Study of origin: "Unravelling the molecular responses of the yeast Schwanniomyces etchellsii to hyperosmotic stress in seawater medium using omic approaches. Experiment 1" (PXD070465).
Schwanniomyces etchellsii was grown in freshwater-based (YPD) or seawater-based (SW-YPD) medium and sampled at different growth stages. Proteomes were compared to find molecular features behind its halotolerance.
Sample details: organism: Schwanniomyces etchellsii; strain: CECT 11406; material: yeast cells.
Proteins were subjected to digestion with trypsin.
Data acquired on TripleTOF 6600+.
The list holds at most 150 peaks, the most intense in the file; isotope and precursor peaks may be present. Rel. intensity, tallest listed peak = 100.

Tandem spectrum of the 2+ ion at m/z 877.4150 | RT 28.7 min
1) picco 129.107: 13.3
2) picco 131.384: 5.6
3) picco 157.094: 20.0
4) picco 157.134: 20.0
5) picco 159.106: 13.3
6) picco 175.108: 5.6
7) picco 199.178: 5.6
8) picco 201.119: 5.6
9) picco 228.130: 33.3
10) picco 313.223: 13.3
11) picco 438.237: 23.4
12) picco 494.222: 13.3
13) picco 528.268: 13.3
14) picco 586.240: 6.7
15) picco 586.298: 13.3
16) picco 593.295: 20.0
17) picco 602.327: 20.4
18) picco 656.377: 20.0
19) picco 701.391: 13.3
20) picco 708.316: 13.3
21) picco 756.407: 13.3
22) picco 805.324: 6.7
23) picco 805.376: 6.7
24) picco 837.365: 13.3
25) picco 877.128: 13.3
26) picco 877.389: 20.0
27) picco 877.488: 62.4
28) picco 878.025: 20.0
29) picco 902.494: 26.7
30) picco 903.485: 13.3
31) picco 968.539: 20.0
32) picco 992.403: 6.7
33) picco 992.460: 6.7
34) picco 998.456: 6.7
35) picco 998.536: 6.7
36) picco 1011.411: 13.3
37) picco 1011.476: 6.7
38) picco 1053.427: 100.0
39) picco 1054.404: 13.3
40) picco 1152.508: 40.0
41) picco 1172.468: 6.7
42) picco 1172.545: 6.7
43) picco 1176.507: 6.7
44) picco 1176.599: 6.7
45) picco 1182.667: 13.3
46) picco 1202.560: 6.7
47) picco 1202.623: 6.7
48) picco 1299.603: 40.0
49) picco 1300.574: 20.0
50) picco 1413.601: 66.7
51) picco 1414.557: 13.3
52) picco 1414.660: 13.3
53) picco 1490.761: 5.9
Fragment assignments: 157.094 -> b2, 228.130 -> b3, 438.237 -> b5-NH3, 494.222 -> y4, 593.295 -> y5, 602.327 -> b6, 701.391 -> b7, 708.316 -> y6, 837.365 -> y7, 1053.427 -> y9, 1152.508 -> y10, 1299.603 -> b13-H2O, 1413.601 -> y12
Assignment: GVAINFVTDEDVGMMR (prob. 99%)
Modified residues: none
Theoretical neutral mass: 1752.8175 Da
Mass error: -1.2 ppm
Explained intensity: 45%
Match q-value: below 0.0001
Observed mass: 1752.815 Da
Order taken from the database: G1-V2, N5-F6, T8-D9, G13-R16